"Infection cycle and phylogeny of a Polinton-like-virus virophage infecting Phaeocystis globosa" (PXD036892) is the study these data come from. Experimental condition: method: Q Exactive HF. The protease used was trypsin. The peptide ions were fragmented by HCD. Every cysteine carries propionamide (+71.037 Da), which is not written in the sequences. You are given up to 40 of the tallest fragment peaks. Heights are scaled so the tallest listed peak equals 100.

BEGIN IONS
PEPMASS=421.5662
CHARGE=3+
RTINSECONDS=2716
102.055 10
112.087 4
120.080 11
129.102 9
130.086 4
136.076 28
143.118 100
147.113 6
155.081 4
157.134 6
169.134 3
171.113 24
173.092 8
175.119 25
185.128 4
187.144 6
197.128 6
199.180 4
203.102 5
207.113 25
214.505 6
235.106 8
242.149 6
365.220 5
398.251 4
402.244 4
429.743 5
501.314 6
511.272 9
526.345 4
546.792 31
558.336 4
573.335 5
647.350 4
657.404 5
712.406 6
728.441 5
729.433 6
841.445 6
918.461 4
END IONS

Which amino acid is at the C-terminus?
R, arginine.

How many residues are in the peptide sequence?
A total of 11 residues.

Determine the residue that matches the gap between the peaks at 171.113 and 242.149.
A gap of 71.036 fits alanine (A), residue mass 71.037.

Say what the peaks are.
175.119 [y1 +R]; 729.433 [y6]; 365.220 [y6++]; 429.743 [y7++ +E]; 511.272 [y8++ +Y]; 546.792 [y9++ +A]; 171.113 [b2 +GI]; 242.149 [b3 +A]; 526.345 [y4-NH3]; 712.406 [y6-NH3]; 841.445 [y7-NH3]; 143.118 [a2]; 157.134 [IA-CO internal]; 185.128 [IA internal]; 207.113 [AY-CO internal]; 235.106 [AY internal]; 102.055 [immonium E]; 112.087 [immonium R-NH3]; 136.076 [immonium Y]

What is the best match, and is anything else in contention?
#1 GIAYEGEVIRR 99%

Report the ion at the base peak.
The signal at m/z 143.118 is annotated a2: the first 2 residues (GI), charge 1+, minus CO.

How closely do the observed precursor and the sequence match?
The theoretical m/z is 421.5666, which gives an error of -0.9 ppm.

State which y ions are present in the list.
y1, y6, y7, y8 and y9.

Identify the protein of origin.
Ribosomal protein L6 (rpl6, G9FI75, Phaeocystis antarctica), residues 163 to 173; it is shared, with other genes numbering 1.